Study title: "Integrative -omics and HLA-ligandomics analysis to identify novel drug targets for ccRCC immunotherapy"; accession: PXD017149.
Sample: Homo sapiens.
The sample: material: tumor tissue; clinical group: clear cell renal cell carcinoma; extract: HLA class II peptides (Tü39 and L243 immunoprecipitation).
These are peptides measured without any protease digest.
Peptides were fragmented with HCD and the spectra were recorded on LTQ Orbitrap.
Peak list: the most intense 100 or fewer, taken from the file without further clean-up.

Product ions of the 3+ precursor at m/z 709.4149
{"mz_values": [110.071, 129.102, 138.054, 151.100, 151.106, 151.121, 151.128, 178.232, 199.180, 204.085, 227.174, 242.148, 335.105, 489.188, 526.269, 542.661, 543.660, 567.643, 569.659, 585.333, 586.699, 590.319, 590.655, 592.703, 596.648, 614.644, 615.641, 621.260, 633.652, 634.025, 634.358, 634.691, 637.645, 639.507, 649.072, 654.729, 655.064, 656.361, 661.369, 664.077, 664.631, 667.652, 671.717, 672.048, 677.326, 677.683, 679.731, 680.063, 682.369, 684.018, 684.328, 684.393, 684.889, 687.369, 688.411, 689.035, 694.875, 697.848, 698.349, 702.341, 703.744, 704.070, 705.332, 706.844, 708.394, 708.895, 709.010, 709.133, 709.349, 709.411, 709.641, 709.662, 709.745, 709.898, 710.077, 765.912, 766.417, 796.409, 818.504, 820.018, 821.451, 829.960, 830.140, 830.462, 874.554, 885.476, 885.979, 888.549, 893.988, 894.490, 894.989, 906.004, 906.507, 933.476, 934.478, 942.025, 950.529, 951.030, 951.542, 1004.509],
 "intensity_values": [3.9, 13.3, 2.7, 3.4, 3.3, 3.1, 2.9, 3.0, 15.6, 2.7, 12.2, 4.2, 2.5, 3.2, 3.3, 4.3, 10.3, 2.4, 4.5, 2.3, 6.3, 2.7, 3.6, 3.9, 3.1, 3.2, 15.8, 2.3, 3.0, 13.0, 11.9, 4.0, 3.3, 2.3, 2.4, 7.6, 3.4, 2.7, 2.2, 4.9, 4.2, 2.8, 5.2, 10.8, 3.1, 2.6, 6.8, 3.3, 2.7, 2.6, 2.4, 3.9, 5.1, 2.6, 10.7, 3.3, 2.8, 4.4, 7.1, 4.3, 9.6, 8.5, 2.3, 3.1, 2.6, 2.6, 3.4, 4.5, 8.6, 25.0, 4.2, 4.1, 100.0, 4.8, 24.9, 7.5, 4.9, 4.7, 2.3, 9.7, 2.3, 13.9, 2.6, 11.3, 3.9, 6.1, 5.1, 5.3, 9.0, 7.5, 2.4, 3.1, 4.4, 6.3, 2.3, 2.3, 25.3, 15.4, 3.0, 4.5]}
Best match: IIIQKDKAIVAHNRHGNKA, firm
Modifications: none
Molecular formula: C93H160N32O25
Monoisotopic mass: 2125.2232 Da
Error: -0.2 ppm
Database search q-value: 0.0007
Protein's organism: Homo sapiens
Measured neutral mass: 2125.223 Da
Stretches of unproven order: D6-V10, H15-A19
Ion assignments:
  526.269 y(5)
  682.369 y(6)
  796.409 y(7)
  933.476 y(8)
  1004.509 y(9)
  765.912 y(14)++
  829.960 y(15)++
  893.988 y(16)++
  950.529 y(17)++
  634.025 y(17)+++
  671.717 y(18)+++
  227.174 b(2)
  821.451 y(15)-NH3++
  885.476 y(16)-NH3++
  942.025 y(17)-NH3++
  199.180 a(2)
  709.411 p+++
  110.071 H immonium
  634.358 y(17)+++ iso1
  634.691 y(17)+++ iso2
  672.048 y(18)+++ iso1
  766.417 y(14)++ iso1
  830.462 y(15)++ iso1
  885.979 y(16)-NH3++ iso1
  894.490 y(16)++ iso1
  894.989 y(16)++ iso2
  934.478 y(8) iso1
  951.030 y(17)++ iso1